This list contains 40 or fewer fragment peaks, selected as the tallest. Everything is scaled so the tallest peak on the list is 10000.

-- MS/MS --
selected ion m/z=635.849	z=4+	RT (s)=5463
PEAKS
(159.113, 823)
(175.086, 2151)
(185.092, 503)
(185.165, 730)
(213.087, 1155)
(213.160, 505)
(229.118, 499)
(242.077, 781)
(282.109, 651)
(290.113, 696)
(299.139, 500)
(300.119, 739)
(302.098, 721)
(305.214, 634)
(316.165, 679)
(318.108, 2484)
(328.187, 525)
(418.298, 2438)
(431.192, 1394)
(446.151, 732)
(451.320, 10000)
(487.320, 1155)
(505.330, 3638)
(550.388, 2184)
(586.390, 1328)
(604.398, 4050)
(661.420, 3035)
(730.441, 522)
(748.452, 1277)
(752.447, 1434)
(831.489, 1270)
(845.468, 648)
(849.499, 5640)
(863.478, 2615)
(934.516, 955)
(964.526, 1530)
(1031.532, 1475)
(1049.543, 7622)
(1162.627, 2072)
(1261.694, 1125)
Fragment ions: y1 451.320; y2 550.388; y4 752.447; y5 849.499; y6 964.526; b1 418.298; b2 505.330; b3 604.398; b4 661.420; b5 748.452; b6 863.478; b7 934.516; b8 1049.543; b9 1162.627; b10 1261.694; y5-H2O 831.489; b2-H2O 487.320; b3-H2O 586.390; b5-H2O 730.441; b6-H2O 845.468; b8-H2O 1031.532; internal DP-CO 185.092; internal LV-CO 185.165; internal DP 213.087; internal LV 213.160; internal DL 229.118; internal PDS-H2O 282.109; internal W(ox)D-CO 290.113; internal PDS 300.119; internal DAD 302.098; internal IW(ox) 316.165; internal W(ox)D 318.108; internal DLV 328.187; internal IW(ox)D 431.192; whole tag 305.214
Interpretation: (tmtpro)-ISVGSDADLVIW(ox)DPDSVK(tmtpro), probability 75% or something unlisted, probability 25%

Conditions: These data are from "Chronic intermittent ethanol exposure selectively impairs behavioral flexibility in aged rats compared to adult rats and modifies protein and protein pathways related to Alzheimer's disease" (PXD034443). Source organism: Rattus norvegicus. Experimental condition: material: hippocampus; time: aged (70 weeks old at start); tmt mix: ethanol gavage and water gavage rats; fraction: 22. Digestion was done with trypsin. MS/MS acquired on Q Exactive HF.